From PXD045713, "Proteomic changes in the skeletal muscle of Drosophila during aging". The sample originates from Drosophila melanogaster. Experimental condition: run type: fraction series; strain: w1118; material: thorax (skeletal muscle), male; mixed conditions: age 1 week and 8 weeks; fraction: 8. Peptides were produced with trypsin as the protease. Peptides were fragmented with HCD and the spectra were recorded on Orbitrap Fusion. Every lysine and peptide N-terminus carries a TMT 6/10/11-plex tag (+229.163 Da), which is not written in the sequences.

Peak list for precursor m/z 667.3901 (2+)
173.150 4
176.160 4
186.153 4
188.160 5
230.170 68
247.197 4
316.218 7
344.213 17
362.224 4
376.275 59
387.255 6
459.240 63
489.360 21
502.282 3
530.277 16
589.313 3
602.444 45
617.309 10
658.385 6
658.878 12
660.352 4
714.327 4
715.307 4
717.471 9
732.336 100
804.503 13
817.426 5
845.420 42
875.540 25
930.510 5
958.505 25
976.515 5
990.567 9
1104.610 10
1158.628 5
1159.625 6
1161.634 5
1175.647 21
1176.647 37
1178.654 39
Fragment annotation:
376.28  y1
489.36  y2
602.44  y3
717.47  y4
804.50  y5
875.54  y6
990.57  y7
344.21  b1
459.24  b2
530.28  b3
617.31  b4
732.34  b5
845.42  b6
958.51  b7
714.33  b5-H2O
715.31  b5-NH3
316.22  a1
502.28  a3
589.31  a4
817.43  a6
930.51  a7
658.39  precursor-H2O^2
658.88  precursor-NH3^2
230.17  intact tag
Ranking:
  NDASDLIK 0.99
PTMs: only the fixed ones
Elemental formula: C52[13C]8H102N12[15N]2O19
Calculated mass: 1332.7655 Da
Matched intensity: 78%
Backbone bonds with an ion: 7 of 7
Source protein: Tetraspanin (Tsp29Fa, Q9VLH1)
Taxon: Drosophila melanogaster